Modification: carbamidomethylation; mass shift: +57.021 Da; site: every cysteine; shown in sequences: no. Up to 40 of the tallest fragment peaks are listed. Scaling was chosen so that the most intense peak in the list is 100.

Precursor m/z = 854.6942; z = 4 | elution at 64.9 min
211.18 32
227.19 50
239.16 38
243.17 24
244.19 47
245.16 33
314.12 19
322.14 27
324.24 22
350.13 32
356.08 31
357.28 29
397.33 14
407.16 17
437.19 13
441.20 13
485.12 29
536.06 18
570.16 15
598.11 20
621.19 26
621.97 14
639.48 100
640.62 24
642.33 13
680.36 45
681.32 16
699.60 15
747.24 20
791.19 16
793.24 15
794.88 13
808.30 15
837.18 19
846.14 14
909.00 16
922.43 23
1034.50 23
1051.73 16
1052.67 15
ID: YWGEPIPVIHWEDGTSTAVPEEELPLILPK
Reliability: 90%
Other contenders: none in contention
Mods: none
Monoisotopic mass: 3414.7388 Da
Error: +2.6 ppm
Share of listed intensity explained: 37%
Bond coverage: 9 of 29
From protein: Leucine--tRNA ligase (leuS, P36430)
Protein positions: 422-451
Order not shown by the fragments: Y1-W2, P5-V19, P20-E21, P25-I27, P29-K30
Interpreted peaks: y11 2+ = 639.48 | y2 = 244.19 | y6 = 680.36 | b2 = 350.13 | y3 = 357.28 | a2 = 322.14 | b4 = 536.06 | b3 = 407.16 | y6 isotope = 681.32 | y9 = 1051.73 | y7 2+ = 397.33

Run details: Sample from Bacillus subtilis subsp. subtilis NCIB 3610 = ATCC 6051 = DSM 10. Time-resolved study of metabolic remodeling during pellicle biofilm development in Bacillus subtilis, combining metabolomics, transcriptomics and proteomics. Biofilm cells were sampled at time points from 8 to 32 hours of growth; these runs are proteomic analyses of late biofilm time points. Conditions of this sample: strain: NCIB 3610; material: pellicle biofilm cells; time: 28 h. Enzyme: trypsin. For these spectra the fragmentation method was HCD. Fragment masses are of low resolution, good to about 0.5 m/z.